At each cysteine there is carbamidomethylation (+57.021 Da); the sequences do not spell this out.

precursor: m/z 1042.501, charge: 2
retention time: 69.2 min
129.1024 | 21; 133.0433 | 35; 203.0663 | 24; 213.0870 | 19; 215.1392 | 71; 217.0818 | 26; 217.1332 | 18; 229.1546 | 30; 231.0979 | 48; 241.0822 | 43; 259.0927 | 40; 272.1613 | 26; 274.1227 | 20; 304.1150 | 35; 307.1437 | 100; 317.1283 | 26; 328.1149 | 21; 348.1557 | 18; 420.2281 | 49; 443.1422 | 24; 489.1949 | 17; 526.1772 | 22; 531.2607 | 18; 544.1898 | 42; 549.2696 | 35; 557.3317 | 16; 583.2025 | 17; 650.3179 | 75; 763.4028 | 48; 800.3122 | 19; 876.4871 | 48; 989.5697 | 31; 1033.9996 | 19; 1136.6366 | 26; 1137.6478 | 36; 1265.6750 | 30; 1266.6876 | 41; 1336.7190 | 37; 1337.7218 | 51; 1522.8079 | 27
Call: EESDTGQAEFLLLTELCK as its M+1 isotope
Conf.: fairly high
Mods: only the fixed ones | Elemental formula: C89H143N21O34S | Calculated mass: 2081.9827 Da | Matched intensity: 82% | Bond coverage: 11 of 17 | Protein match: Cyclin-G-associated kinase (GAK, O14976) | Location: 110-127 | Observed mass: 2082.987 Da (M+1 peak) | Order not fixed by the main ion series: S3-Q7, C17-K18
What each peak is: 129.1024 is y1-H2O, 133.0433 is immonium C(cam), 203.0663 is internal-SD, 215.1392 is internal-LT, 217.0818 is internal-ES, 231.0979 is a2, 241.0822 is b2-H2O, 259.0927 is b2, 274.1227 is internal-LC, 304.1150 is internal-SDT, 307.1437 is y2, 328.1149 is b3-H2O, 348.1557 is internal-AEF, 420.2281 is y3, 443.1422 is b4-H2O, 531.2607 is y4-H2O, 544.1898 is b5-H2O, 549.2696 is y4, 650.3179 is y5, 763.4028 is y6, 800.3122 is b8-H2O, 876.4871 is y7, 989.5697 is y8, 1136.6366 is y9, 1137.6478 is y9 isotope, 1265.6750 is y10, 1266.6876 is y10 isotope, 1336.7190 is y11, 1337.7218 is y11 isotope

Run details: Taxon: Homo sapiens. Recorded for this sample: clinical group: histologically normal; time: adult; material: monocytes; extract: basic reversed-phase peptide fractionation; method: basic reversed-phase fractionation, LTQ Orbitrap Elite; fraction: 12. The digestion used trypsin. The experiment used HCD for fragmentation.